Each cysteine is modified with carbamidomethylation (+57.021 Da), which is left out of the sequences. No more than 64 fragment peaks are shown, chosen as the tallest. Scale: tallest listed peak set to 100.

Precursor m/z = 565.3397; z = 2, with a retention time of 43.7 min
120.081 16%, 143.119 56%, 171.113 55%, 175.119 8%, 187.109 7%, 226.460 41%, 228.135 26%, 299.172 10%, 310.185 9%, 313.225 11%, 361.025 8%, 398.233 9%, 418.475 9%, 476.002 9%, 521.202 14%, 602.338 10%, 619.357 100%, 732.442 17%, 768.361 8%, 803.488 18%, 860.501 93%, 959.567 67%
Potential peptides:
  AVVGALPFVTR (99%)
Mods: none
Chemical formula: C53H88N14O13
Monoisotopic mass: 1128.6655 Da
Precursor mass error: -0.6 ppm
Backbone bonds with an ion: 5 of 10
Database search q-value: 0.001
Precursor neutral mass: 1128.665 Da
Peak assignments:
175.119: y_1
619.357: y_5
310.185: y_5++
732.442: y_6
860.501: y_8
959.567: y_9
171.113: b_2
143.119: a_2
228.135: int VGA
120.081: F immonium

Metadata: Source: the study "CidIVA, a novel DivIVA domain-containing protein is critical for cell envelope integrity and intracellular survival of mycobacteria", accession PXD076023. Sample conditions: organism: Mycobacterium smegmatis; material: cell lysate immunoprecipitate; treatment: anti-FLAG pull-down; time: 12 h growth. Cleavage enzyme: trypsin. Spectra were acquired by HCD fragmentation; the instrument was orbitrap.